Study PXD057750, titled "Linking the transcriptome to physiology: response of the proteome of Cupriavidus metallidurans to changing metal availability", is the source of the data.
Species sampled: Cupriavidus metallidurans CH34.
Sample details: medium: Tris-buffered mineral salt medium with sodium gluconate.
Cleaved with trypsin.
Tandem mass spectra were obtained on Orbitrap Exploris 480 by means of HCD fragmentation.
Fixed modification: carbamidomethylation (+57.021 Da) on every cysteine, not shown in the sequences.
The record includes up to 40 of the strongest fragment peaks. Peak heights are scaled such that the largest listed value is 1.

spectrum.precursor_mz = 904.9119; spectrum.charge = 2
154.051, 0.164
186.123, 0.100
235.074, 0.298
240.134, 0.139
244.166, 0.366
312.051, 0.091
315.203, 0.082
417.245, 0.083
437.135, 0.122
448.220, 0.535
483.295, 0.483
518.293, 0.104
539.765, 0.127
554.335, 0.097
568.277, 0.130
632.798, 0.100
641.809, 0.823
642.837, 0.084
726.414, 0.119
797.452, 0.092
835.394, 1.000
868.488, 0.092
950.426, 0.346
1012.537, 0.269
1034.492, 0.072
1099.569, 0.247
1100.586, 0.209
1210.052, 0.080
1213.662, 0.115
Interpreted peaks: 244.166 y2+, 315.203 y3+, 483.295 y5+, 554.335 y6+, 726.414 y8+, 797.452 y9+, 868.488 y10+, 1012.537 y12+, 1099.569 y13+, 235.074 b2+, 437.135 b4+, 240.134 APA internal
Suggested sequence: SM[Oxidation]SDCLSGSAAATAPAAPK
Posterior probability: 0.99
Mods: oxidation on M2
Molecular formula: C72H121N21O29S2
Monoisotopic mass: 1807.8080 Da
Mass error: +0.7 ppm
Explained intensity: 37%
Backbone bonds with an ion: 11 of 18
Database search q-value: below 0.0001
Source protein: Phosphate starvation-inducible protein PsiF (Rmet_0298, Q1LRP2)